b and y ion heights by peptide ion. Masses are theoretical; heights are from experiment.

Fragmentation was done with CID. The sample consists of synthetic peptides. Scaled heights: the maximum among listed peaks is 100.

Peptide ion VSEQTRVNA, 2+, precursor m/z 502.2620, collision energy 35
[187.108, 9](b2)  [204.098, 10](y2)  [303.166, 6](y3)  [316.150, 4](b3)  [344.690, 5](y6++)
[351.182, 3](b6++)  [400.717, 4](b7++)  [409.212, 10](y7++)  [444.209, 28](b4)  [452.728, 14](y8++)
[457.738, 100](b8++)  [459.267, 17](y4)  [545.257, 8](b5)  [560.315, 17](y5)  [688.374, 18](y6)
[701.358, 15](b6)  [800.426, 31](b7)  [817.416, 16](y7)  [904.448, 6](y8)  [914.469, 3](b8)

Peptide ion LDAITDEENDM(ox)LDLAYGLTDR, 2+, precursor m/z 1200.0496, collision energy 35
[391.194, 13](y3)  [413.239, 2](b4)  [504.278, 6](y4)  [514.287, 2](b5)  [561.299, 57](y5)
[629.314, 5](b6)  [724.362, 100](y6)  [758.357, 5](b7)  [795.400, 97](y7)  [885.896, 1](y15++)
[887.399, 8](b8)  [908.484, 45](y8)  [943.410, 1](y16++)  [993.933, 7](y17++)  [1001.442, 6](b9)
[1023.511, 53](y9)  [1050.475, 7](y18++)  [1085.994, 3](y19++)  [1116.469, 13](b10)  [1136.595, 30](y10)
[1143.508, 3](y20++)  [1263.505, 10](b11)  [1283.630, 19](y11)  [1376.589, 13](b12)  [1398.657, 22](y12)
[1491.616, 23](b13)  [1512.700, 33](y13)  [1604.700, 21](b14)  [1641.742, 20](y14)  [1675.737, 25](b15)
[1770.785, 13](y15)  [1838.800, 19](b16)  [1885.812, 12](y16)  [1895.822, 3](b17)  [1986.860, 14](y17)

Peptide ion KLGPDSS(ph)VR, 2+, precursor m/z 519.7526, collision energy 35
[175.119, 15](y1)  [198.634, 1](b4++)  [242.186, 16](b2)  [264.613, 3](y4++)  [274.187, 65](y2)
[299.208, 4](b3)  [322.126, 2](y5++)  [370.652, 6](y6++)  [383.163, 2](b7++)  [396.261, 1](b4)
[399.163, 4](y7++)  [441.186, 5](y3)  [455.705, 29](y8++)  [511.287, 100](b5)  [528.218, 7](y4)
[598.320, 2](b6)  [643.245, 5](y5)  [740.297, 7](y6)  [765.318, 11](b7)  [797.319, 33](y7)
[864.386, 4](b8)  [910.403, 27](y8)